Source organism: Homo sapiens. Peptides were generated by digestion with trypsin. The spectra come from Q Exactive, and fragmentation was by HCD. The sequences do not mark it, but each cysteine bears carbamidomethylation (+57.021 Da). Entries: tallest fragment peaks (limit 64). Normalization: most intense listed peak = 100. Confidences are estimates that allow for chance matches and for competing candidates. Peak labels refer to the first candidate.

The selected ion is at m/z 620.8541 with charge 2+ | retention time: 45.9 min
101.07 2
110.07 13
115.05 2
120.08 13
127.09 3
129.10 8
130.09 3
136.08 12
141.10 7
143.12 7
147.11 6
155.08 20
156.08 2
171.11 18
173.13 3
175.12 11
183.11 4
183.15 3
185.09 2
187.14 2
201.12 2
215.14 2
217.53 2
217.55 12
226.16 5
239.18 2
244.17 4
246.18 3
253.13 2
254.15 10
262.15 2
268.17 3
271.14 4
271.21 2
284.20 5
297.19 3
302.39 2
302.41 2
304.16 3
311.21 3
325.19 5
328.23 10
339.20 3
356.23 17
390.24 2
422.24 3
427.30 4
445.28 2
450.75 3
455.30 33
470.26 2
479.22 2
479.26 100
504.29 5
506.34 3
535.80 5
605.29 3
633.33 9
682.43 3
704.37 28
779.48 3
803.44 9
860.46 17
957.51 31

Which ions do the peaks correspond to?
y8^2+: 479.26
y8: 957.51
y5: 704.37
internal PG: 155.08
b2: 171.11
y7: 860.46
y1: 175.12
internal PGV: 254.15
y4: 633.33
y6: 803.44
a2: 143.12
y3: 504.29
y9^2+: 535.80
b3: 284.20
internal GLPG: 325.19
internal PG-28: 127.09
internal GLP: 268.17
y2: 262.15
y8-18^2+: 470.26

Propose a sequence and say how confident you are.
IGLPGVAEK(+114.04)SR
Probability correct: 99%

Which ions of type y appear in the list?
y1, y2, y3, y4, y5, y6, y7, y8 and y9.